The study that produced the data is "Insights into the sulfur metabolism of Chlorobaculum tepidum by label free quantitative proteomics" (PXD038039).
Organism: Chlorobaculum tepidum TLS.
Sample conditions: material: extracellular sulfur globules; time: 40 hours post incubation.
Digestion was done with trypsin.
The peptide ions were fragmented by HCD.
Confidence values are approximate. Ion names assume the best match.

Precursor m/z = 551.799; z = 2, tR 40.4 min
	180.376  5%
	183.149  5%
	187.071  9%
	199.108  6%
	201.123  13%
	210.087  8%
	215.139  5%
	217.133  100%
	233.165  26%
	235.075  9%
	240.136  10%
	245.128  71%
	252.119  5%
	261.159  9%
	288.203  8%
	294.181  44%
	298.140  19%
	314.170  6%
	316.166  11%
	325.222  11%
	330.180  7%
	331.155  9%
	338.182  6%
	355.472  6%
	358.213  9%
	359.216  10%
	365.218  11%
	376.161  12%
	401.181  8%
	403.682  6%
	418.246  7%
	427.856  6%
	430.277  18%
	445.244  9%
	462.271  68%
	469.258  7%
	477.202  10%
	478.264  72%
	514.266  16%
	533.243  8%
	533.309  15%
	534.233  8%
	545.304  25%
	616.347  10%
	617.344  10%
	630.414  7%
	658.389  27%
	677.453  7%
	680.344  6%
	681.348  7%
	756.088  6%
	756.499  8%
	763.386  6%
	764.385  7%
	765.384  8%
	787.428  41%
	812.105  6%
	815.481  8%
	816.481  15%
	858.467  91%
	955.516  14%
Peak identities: 288.203 is y2+, 430.277 is y4+, 545.304 is y5+, 658.389 is y6+, 787.428 is y7+, 858.467 is y8+, 955.516 is y9+, 478.264 is y9++, 245.128 is b2+, 316.166 is b3+, 469.258 is y9-H2O++, 217.133 is a2+, 187.071 is DA internal, 298.140 is PAE internal, 314.170 is AEL internal
Potential peptides:
#1 FPAELDAAIR - high, 99%
Molecular formula: C50H79N13O15; Share of listed intensity explained: 51%; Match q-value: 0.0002; Residues the ladder does not order: I9-R10